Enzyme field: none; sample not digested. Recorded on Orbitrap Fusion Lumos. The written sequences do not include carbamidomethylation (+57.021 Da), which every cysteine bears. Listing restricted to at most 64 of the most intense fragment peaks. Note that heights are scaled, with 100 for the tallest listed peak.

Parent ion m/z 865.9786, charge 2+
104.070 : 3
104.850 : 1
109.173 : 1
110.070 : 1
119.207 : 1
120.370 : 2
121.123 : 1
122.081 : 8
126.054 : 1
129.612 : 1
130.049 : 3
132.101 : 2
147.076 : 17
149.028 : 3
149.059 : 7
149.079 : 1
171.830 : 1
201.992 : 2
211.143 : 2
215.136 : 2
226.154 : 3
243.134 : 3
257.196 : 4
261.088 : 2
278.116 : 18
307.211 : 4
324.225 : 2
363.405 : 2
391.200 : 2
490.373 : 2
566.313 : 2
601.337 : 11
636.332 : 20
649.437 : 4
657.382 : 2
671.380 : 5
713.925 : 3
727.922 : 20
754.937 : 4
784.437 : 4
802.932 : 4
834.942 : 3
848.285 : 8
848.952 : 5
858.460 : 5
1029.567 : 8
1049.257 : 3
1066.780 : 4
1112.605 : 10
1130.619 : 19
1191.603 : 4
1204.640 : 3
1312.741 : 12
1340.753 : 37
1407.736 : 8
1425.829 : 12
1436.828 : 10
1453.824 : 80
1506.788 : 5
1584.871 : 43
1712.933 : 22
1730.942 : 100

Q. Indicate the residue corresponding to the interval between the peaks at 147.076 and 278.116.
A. A residue mass of 131.040, that of methionine (M), matches the observed gap of 131.040.

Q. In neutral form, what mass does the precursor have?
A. A neutral mass of 1729.943 Da follows from (m/z − 1.00728) × 2.

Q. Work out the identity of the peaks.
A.
- y1, 147.076
- y2, 278.116
- y3, 391.200
- y5, 601.337
- y10, 1191.603
- b2, 226.154
- b9, 1029.567
- b10, 1130.619
- b12, 1340.753
- b13, 1453.824
- b14, 1584.871
- y1-NH3, 130.049
- y2-NH3, 261.088
- b3-H2O, 307.211
- b10-H2O, 1112.605
- p, 1730.942
- internal PL, 211.143
- internal PLL, 324.225

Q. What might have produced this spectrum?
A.
  KPVSKMRMATPLLMQ, probability 99%

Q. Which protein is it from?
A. HLA class II histocompatibility antigen gamma chain (CD74, P04233, Homo sapiens), residues 102 to 116.

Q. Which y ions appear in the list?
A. y1, y2, y3, y5 and y10.

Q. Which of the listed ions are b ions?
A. b2, b9, b10, b12, b13 and b14.